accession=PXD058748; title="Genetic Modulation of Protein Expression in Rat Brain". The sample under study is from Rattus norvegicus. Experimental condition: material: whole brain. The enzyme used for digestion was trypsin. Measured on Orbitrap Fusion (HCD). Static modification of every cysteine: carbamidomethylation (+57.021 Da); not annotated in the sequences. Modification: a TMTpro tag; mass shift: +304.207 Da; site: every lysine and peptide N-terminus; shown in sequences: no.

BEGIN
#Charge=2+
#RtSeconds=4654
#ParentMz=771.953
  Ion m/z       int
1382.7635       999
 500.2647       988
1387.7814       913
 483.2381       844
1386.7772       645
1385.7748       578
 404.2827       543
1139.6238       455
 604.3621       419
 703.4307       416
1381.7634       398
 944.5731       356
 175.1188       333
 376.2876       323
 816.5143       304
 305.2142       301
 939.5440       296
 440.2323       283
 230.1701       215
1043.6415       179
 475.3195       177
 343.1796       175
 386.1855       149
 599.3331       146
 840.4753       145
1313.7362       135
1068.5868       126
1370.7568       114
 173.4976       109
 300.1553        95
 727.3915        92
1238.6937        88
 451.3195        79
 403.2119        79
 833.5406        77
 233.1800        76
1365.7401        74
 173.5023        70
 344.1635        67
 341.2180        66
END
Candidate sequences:
  VAEVLQVPPMR, confident, 99%
Modifications: only the fixed ones | Formula: C63[13C]7H120N16[15N]2O18S | Bonds covered: 9 of 10 | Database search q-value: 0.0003 | From protein: NADH dehydrogenase [ubiquinone] flavoprotein 2, mitochondrial (Ndufv2, P19234) | Position in protein: 100-110 | Measured neutral mass: 1541.891 Da | Order not fixed by the main ion series: P9-M10
Peak assignments:
y4	500.2647
y4-NH3	483.2381
b1	404.2827
y10	1139.6238
b3	604.3621
b4	703.4307
b6	944.5731
y1	175.1188
a1	376.2876
b5	816.5143
tag ion	305.2142
y8	939.5440
b7	1043.6415
b2	475.3195
y3-NH3	386.1855
y5	599.3331
y7	840.4753
y9	1068.5868
internal AEV	300.1553
y6	727.3915
y3	403.2119
internal VLQ	341.2180